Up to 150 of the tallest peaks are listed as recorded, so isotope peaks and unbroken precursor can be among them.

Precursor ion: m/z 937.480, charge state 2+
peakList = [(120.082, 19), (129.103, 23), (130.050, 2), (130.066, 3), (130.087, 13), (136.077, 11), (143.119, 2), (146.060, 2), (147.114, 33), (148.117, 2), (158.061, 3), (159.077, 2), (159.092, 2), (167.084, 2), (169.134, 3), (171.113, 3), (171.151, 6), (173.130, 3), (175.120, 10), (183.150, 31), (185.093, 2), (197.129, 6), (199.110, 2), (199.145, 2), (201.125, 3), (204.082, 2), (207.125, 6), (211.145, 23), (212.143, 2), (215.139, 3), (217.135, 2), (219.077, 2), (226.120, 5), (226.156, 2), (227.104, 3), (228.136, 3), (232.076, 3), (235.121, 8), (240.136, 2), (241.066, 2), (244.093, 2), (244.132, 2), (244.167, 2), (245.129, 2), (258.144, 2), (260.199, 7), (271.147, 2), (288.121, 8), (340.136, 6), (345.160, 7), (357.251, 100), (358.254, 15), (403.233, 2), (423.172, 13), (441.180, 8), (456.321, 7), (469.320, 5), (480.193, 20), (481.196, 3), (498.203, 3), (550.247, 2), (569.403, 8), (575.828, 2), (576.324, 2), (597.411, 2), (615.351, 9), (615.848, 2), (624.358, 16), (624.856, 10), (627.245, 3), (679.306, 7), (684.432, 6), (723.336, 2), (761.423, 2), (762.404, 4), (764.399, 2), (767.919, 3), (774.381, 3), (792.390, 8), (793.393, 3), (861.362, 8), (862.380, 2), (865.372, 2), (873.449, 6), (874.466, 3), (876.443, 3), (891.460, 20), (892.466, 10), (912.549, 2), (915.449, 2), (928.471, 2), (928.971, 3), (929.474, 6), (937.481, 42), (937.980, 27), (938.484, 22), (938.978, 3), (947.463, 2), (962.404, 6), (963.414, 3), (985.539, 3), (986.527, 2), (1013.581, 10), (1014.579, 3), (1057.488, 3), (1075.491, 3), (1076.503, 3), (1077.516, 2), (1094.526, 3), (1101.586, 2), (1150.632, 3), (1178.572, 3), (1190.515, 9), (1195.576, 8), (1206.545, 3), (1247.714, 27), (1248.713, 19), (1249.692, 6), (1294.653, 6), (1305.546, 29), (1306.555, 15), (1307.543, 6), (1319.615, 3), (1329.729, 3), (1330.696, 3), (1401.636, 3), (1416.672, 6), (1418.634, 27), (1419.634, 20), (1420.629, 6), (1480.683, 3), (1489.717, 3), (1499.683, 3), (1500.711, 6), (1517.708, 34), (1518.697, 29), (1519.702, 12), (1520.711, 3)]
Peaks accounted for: y1-H2O 129.103 | y1-NH3 130.087 | y1 147.114 | y1 M+1 148.117 | int TG 159.077 | int PV-CO 169.134 | int VT-CO 173.130 | int PI-CO 183.150 | int PV 197.129 | int EP-CO 199.110 | int VT 201.125 | int PH-CO 207.125 | int PI 211.145 | int TL 215.139 | int EP 227.104 | int PH 235.121 | int VTG-H2O 240.136 | b2 241.066 | int VTG 258.144 | y2 260.199 | int TGE 288.121 | b3 340.136 | y3 357.251 | y3 M+1 358.254 | b4-H2O 423.172 | b4 441.180 | y4 456.321 | b5-H2O 480.193 | b5-H2O M+1 481.196 | b5 498.203 | y5 569.403 | y10²⁺ 575.828 | y11-H2O²⁺ 615.351 | y11-H2O²⁺ M+1 615.848 | y11²⁺ 624.358 | y11²⁺ M+1 624.856 | b6 627.245 | int PHTLDD 679.306 | y6 684.432 | y14²⁺ 767.919 | b8 861.362 | y8 912.549 | precursor-H2O²⁺ 928.471 | precursor-NH3²⁺ 928.971 | precursor-NH3²⁺ M+1 929.474 | precursor²⁺ 937.481 | precursor²⁺ M+1 937.980 | precursor²⁺ M+2 938.484 | precursor²⁺ M+3 938.978 | b9 962.404 | b9 M+1 963.414 | y9 1013.581 | y9 M+1 1014.579 | b10-H2O 1057.488 | b10 1075.491 | b10 M+1 1076.503 | b10 M+2 1077.516 | y10 1150.632 | b11 1190.515 | y11 1247.714 | y11 M+1 1248.713 | b12 1305.546 | b12 M+1 1306.555 | b13 1418.634 | b13 M+1 1419.634 | b13 M+2 1420.629 | b14-H2O 1499.683 | b14 1517.708
Best candidate: C[+39.9949]PVTGEPHTLDDIVPIK
How sure: 0.75
Precursor neutral mass: 1872.945 Da

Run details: Source organism: Arabidopsis thaliana. The sample: strain: Col-0; genotype: wild type; material: seedlings (cotyledons); treatment: none (no lincomycin); time: 6 days after sowing; extract: soluble protein fraction. Proteolytic enzyme: trypsin. For these measurements the instrument was Q Exactive.